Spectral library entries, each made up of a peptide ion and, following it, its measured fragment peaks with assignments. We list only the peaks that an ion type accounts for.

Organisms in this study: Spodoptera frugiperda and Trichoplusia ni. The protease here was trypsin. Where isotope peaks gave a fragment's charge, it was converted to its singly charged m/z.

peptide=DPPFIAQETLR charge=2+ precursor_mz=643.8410
-----
120.0804:4 [immonium F]
175.1192:5 [y1]
185.0922:28 [a2]
213.0879:20 [b2]
217.1327:5 [internal PF-CO]
245.1286:6 [internal PF]
310.1396:4 [b3]
429.2131:4 [a4]
457.2097:4 [b4]
646.3540:5 [y5]
717.3924:38 [y6]
830.4693:19 [y7]
977.5460:21 [y8]
1074.5963:100 [y9]
-----
Reliability: 0.99

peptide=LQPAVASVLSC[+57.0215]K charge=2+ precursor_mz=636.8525
-----
129.1021:2 [y1-H2O]
141.1022:4 [internal PA-CO]
147.1129:1 [y1]
169.0973:10 [internal PA]
214.1548:2 [a2]
225.1233:8 [b2-NH3]
242.1500:15 [b2]
268.1661:6 [internal PAV]
307.1440:2 [y2]
339.2029:5 [b3]
394.1749:4 [y3]
426.2372:2 [internal PAVAS]
507.2635:8 [y4]
525.3062:2 [internal PAVASV]
606.3294:3 [y5]
693.3612:9 [y6]
764.3970:18 [y7]
863.4648:17 [y8]
934.5025:10 [y9]
1013.5494:2 [y10-H2O]
1031.5555:100 [y10]
1141.6075:3 [y11-H2O]
-----
Reliability: 0.99